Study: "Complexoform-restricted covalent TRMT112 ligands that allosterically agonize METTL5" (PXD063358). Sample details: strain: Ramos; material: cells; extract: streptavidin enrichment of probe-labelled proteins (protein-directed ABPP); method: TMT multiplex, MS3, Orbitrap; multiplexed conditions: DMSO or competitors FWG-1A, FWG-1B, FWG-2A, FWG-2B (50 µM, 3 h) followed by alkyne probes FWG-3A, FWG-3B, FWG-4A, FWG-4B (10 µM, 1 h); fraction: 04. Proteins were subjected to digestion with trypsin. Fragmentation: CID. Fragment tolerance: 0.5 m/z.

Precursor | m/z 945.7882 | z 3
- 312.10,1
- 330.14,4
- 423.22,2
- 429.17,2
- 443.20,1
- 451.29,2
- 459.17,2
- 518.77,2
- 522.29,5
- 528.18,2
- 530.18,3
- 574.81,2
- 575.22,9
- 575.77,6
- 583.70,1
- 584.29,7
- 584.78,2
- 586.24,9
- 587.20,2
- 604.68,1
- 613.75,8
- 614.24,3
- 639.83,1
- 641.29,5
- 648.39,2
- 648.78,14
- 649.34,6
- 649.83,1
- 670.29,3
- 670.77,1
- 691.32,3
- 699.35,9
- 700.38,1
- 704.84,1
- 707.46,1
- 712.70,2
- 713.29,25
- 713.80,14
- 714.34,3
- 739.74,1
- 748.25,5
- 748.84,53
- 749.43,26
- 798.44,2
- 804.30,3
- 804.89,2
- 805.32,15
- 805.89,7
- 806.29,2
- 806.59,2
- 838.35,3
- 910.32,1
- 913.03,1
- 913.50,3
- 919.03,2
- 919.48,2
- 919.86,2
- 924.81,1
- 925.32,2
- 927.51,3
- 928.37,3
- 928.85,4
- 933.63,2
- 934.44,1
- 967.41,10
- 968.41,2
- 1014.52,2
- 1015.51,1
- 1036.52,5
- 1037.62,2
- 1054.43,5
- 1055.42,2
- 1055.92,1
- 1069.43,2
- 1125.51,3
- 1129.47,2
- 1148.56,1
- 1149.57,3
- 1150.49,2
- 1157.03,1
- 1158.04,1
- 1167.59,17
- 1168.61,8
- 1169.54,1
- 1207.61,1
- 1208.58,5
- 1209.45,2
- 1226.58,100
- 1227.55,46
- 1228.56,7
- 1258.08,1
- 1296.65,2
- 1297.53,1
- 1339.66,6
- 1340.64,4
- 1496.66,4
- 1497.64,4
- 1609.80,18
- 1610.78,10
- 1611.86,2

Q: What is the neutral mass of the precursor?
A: Mass (neutral) 2834.343 Da, computed as (m/z − 1.00728) × 3.

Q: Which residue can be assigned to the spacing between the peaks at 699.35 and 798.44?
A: For a gap of 99.09, the match is valine (V), with residue mass 99.07.

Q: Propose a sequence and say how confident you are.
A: [+304.2071]-QEEFESIEEALPDTDVLYM[+15.9949]TR - high

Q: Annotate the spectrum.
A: 423.22: y3; 586.24: y4; 587.20: y4 iso1; 613.75: y10(2+); 648.78: b8(2+); 670.29: y11(2+); 691.32: b3; 699.35: y5; 700.38: y5 iso1; 713.80: b9(2+); 748.84: b10(2+); 798.44: y6; 805.32: b11(2+); 838.35: b4; 913.50: y7; 967.41: b5; 968.41: b5 iso1; 1014.52: y8; 1015.51: y8 iso1; 1036.52: b6-H2O; 1037.62: b6-H2O iso1; 1054.43: b6; 1055.42: b6 iso1; 1125.51: b17(2+); 1149.57: b7-H2O; 1167.59: b7; 1168.61: b7 iso1; 1208.58: y10-H2O; 1209.45: y10-H2O iso1; 1226.58: y10; 1227.55: y10 iso1; 1296.65: b8; 1297.53: b8 iso1; 1339.66: y11; 1340.64: y11 iso1; 1496.66: b10; 1497.64: b10 iso1; 1609.80: b11; 1610.78: b11 iso1